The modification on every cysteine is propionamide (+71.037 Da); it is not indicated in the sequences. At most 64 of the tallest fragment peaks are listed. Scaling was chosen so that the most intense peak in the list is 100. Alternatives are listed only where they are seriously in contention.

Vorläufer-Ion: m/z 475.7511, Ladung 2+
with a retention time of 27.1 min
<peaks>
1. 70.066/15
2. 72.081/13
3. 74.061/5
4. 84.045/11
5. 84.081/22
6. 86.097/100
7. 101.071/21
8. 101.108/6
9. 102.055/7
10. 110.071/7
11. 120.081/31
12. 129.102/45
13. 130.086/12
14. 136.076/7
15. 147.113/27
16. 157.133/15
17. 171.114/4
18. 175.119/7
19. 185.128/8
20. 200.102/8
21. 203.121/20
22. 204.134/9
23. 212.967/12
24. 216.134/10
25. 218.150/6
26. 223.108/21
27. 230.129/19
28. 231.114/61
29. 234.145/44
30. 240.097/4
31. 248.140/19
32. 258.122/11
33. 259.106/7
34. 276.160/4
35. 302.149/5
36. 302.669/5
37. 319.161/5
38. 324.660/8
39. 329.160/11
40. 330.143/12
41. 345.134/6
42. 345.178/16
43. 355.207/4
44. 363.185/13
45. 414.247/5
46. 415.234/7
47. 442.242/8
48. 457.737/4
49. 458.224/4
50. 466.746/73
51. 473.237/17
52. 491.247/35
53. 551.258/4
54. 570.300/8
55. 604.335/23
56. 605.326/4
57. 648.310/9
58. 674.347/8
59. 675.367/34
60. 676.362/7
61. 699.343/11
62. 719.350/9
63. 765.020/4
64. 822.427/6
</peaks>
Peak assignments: 147.113 -> y1 +K | 234.145 -> y2 +S | 363.185 -> y3 +E | 491.247 -> y4 +Q | 604.335 -> y5 +I | 302.669 -> y5^2 | 675.367 -> y6 +A | 822.427 -> y7 +F | 129.102 -> y1-H2O | 130.086 -> y1-NH3 | 216.134 -> y2-H2O | 345.178 -> y3-H2O | 473.237 -> y4-H2O | 258.122 -> b2-H2O | 259.106 -> b2-NH3 | 329.160 -> b3-H2O | 330.143 -> b3-NH3 | 442.242 -> b4-H2O | 570.300 -> b5-H2O | 699.343 -> b6-H2O | 101.071 -> a1 | 248.140 -> a2 | 466.746 -> precursor-H2O^2 | 157.133 -> internal-AI-CO | 185.128 -> internal-AI | 458.224 -> internal-IQES | 84.045 -> E-H2O immonium | 84.081 -> K-NH3 immonium | 86.097 -> L/I immonium | 101.108 -> K immonium | 102.055 -> E immonium | 120.081 -> F immonium
Interpretation: QFAIQESK - 99%
Calculated monoisotopic mass: 949.4869 Da; Intensity explained: 68%; Measured neutral mass: 949.488 Da

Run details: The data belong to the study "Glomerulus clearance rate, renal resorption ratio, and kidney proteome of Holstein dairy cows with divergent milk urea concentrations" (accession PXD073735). Organism of origin: Bos taurus. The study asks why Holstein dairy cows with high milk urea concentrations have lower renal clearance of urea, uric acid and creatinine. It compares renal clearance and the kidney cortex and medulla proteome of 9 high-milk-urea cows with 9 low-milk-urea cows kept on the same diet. Experimental condition: strain: German Holstein; material: kidney cortex and medulla; medium: total mixed ration, 15% crude protein. enzyme=trypsin. Note that the instrument was Q Exactive HF.